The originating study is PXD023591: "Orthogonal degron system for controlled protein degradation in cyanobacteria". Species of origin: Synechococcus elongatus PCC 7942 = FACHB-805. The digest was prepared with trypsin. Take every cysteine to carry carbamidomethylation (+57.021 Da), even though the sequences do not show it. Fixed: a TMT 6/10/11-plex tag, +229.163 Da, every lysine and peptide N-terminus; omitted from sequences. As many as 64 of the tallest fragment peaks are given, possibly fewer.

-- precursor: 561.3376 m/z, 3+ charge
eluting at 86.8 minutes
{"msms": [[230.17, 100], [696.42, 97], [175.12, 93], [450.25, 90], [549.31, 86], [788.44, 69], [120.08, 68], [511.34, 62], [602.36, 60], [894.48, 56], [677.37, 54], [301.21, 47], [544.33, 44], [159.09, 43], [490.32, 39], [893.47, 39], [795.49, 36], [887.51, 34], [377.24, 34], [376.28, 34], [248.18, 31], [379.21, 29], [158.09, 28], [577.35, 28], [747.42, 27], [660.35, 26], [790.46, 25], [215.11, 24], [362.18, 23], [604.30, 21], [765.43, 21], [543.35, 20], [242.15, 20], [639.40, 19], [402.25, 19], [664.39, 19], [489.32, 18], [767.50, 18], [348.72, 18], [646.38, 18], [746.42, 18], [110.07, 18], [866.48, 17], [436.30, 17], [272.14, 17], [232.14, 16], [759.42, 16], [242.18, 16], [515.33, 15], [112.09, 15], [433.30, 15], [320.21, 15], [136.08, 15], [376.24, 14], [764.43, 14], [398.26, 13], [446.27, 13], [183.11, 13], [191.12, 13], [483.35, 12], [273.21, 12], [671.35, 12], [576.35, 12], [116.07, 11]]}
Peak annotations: 175.12 -> y(1), 402.25 -> y(3), 515.33 -> y(4), 602.36 -> y(5), 788.44 -> y(6), 887.51 -> y(7), 301.21 -> b(1), 398.26 -> b(2), 511.34 -> b(3), 639.40 -> b(4), 696.42 -> b(5), 795.49 -> b(6), 158.09 -> y(1)-NH3, 272.14 -> y(2)-NH3, 273.21 -> a(1), 483.35 -> a(3), 767.50 -> a(6), 112.09 -> imm. R-NH3, 159.09 -> imm. W, 230.17 -> tag ion
Call: APIQGVVWSIINR
Estimated probability: 99%
Modifications: only the fixed ones
Theoretical neutral mass: 1680.9878 Da
Precursor error: +1.9 ppm
Observed mass: 1680.991 Da
Order taken from the database: I11-N12